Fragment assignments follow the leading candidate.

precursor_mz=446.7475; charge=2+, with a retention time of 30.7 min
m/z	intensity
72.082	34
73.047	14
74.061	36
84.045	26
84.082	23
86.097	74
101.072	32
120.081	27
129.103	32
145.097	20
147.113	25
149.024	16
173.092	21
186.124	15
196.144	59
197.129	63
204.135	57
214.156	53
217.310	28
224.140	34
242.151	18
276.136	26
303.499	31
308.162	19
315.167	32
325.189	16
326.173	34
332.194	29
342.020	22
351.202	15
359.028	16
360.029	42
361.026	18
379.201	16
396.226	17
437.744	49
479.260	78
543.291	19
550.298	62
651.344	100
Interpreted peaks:
* 74.061 = immonium T
* 84.045 = immonium Q-NH3
* 84.082 = immonium K-NH3
* 86.097 = immonium L/I
* 101.072 = a1
* 120.081 = immonium F
* 129.103 = y1-H2O
* 145.097 = internal TA-CO
* 147.113 = y1
* 173.092 = internal TA
* 186.124 = y2-H2O
* 204.135 = y2
* 214.156 = a2
* 224.140 = b2-H2O
* 242.151 = b2
* 276.136 = internal FQ
* 315.167 = y3-NH3
* 325.189 = b3-H2O
* 326.173 = y6(2+)
* 332.194 = y3
* 396.226 = b4-H2O
* 437.744 = precursor-H2O(2+)
* 479.260 = y4
* 543.291 = b5-H2O
* 550.298 = y5
* 651.344 = y6
First choice: QLTAFQGK
Probability: 99%
Lower-ranked matches: none close
Mods: none
Chemical formula: C40H65N11O12
Precursor error: -1.1 ppm
Intensity explained: 71%
Bond coverage: 6 of 7
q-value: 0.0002
Measured neutral mass: 891.480 Da
Residues the ladder does not order: Q1-L2

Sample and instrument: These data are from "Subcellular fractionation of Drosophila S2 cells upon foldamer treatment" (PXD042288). The sample originates from Drosophila melanogaster. The study examines how synthetic foldamers that mimic double-stranded DNA affect the chromatin-bound proteome, with a focus on interference with the origin recognition complex. Drosophila cells were grown with 10 µM foldamer or without foldamer for 48 h, then separated into subcellular fractions for proteomic comparison. Sample conditions: material: cultured cells; medium: Schneider's Drosophila medium; time: 48 h. Proteolysis: trypsin. Fragmentation by HCD; spectra measured on Q Exactive HF.